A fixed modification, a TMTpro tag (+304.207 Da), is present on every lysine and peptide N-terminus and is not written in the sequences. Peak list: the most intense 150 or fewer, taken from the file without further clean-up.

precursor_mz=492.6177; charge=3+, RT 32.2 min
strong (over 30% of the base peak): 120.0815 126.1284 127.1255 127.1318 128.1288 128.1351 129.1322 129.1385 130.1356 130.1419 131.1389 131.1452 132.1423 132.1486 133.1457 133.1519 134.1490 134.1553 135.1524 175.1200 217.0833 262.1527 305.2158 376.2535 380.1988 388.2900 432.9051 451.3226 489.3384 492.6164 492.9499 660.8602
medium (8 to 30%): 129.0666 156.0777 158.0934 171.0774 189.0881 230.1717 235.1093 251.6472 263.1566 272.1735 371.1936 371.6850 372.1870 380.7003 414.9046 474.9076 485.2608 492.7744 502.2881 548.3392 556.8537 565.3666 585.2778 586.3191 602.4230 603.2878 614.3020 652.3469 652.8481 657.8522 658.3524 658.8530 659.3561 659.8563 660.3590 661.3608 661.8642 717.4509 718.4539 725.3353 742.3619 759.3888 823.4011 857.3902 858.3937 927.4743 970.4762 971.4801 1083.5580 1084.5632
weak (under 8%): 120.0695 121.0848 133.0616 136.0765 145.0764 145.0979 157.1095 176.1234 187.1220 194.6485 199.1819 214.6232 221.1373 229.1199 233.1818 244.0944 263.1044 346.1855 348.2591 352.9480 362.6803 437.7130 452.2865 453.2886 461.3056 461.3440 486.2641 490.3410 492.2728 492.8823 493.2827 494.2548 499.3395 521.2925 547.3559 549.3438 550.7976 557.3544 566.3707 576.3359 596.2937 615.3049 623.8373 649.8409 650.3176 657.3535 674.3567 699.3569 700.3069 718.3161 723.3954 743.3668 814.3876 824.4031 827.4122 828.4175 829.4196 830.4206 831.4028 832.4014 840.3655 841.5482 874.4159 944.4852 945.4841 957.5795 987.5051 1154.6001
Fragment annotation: tag reporter at 126.13; tag reporter at 127.13; tag reporter at 127.13; tag reporter at 128.13; tag reporter at 128.14; tag reporter at 129.13; tag reporter at 129.14; tag reporter at 130.14; tag reporter at 130.14; tag reporter at 131.14; tag reporter at 131.15; tag reporter at 132.14; tag reporter at 132.15; tag reporter at 133.15; tag reporter at 133.15; tag reporter at 134.15; tag reporter at 134.16; tag reporter at 135.15; y1-18 at 157.11; y1-17 at 158.09; y1 at 175.12; y1+i at 176.12; y3-17(2+) at 214.62; y4(2+) at 251.65; cleaved tag at 305.22; a1 at 348.26; y6-18(2+) at 371.19; y6-17(2+) at 371.69; y6-17(2+)+i at 372.19; b1 at 376.25; y6(2+) at 380.20; y6(2+)+i at 380.70; y7(2+) at 437.71; a2 at 461.34; y4-17 at 485.26; y4-17+i at 486.26; b2 at 489.34; b2+i at 490.34; precursor(3+) at 492.62; precursor(3+)+i at 492.95; precursor(3+)+2i at 493.28; y8(2+) at 494.25; y4 at 502.29; y9(2+) at 550.80; b3 at 602.42; y5-17 at 614.30; y5-17+i at 615.30; b4 at 717.45; b4+i at 718.45; y6-17 at 742.36; y6-17+i at 743.37; y6 at 759.39; y7-17 at 857.39; y7-17+i at 858.39; y7 at 874.42; y8-17 at 970.48; y8-17+i at 971.48; y8 at 987.51; y9-17 at 1083.56; y9-17+i at 1084.56
Ranking:
  ALLDQEGNRR | 99%
Modified residues: only the fixed ones | Theoretical neutral mass: 1474.8177 Da | Matched intensity: 68% | Bond coverage: 6 of 9 | Neutral mass: 1474.831 Da

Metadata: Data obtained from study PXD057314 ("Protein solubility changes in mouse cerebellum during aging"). organism=Mus musculus. The study examines how protein solubility in mouse cerebellum changes with age, profiling soluble and insoluble (insolubilome) tissue fractions. Samples were pooled in one 18-plex TMT set, and each run is one basic pH reverse phase fraction of that pooled mix. Experimental condition: run type: fraction series; material: cerebellum; fraction: 64. Proteolysis: trypsin. Fragmentation was carried out by HCD, with Orbitrap Exploris 480 as the instrument.